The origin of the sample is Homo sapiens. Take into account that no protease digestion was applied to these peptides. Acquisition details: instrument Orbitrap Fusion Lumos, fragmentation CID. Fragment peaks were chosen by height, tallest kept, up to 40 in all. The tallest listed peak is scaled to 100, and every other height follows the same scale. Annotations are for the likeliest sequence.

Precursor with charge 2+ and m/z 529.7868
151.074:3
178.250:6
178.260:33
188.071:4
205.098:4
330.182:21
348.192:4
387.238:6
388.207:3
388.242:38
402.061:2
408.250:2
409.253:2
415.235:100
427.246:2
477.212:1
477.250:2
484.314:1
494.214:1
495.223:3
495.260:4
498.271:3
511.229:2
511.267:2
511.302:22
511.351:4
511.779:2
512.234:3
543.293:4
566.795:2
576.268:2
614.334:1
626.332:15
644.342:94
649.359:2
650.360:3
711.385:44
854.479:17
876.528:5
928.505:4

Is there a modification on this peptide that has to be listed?
Negative.

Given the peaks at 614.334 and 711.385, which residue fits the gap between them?
They sit 97.051 apart, and that matches proline (P) (residue mass 97.053).

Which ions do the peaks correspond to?
205.098 (y1 +W) | 415.235 (y3 +PL) | 543.293 (y4 +Q) | 614.334 (y5 +A) | 711.385 (y6 +P) | 348.192 (b3 +FSL) | 644.342 (b6 +PAQ) | 854.479 (b8 +PL) | 330.182 (b3-18) | 498.271 (b5-18) | 626.332 (b6-18)

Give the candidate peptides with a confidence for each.
FSLPAQPLW
Estimated probability: 0.99

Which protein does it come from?
Double-strand-break repair protein rad21 homolog (RAD21, O60216), residues 373 to 381.

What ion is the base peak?
The annotation at m/z 415.235 is y3, which stands for the last 3 residues (PLW), charge 1+.

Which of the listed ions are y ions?
y1, y3, y4, y5 and y6.

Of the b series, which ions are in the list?
b3, b6 and b8.